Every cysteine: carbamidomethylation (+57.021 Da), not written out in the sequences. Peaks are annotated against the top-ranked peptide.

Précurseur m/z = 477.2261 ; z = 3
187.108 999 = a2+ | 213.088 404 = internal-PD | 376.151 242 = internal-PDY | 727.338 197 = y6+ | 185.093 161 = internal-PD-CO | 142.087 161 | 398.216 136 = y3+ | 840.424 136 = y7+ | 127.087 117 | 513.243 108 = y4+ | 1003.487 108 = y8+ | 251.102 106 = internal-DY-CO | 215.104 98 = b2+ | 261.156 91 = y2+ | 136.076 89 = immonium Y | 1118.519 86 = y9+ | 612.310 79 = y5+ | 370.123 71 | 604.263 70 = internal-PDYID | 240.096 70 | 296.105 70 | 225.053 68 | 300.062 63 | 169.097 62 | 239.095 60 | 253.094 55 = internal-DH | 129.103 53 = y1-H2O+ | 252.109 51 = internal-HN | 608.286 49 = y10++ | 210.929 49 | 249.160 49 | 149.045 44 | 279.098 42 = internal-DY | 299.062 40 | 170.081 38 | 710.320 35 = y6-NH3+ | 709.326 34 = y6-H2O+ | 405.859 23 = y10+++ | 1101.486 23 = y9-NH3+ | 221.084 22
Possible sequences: {"DVPDYIDVDHNK": "99%"}
Mods: none
Calculated monoisotopic mass: 1428.6521 Da
Precursor mass error: +3.0 ppm
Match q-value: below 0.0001
Protein: Small ribosomal subunit protein uS4 (rpsD, Q57DS5)
Position in protein: 163-174

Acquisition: Derived from Brucella abortus. Sample details: strain: 104-M; material: cells. Digestion protease: trypsin. Run on Q Exactive.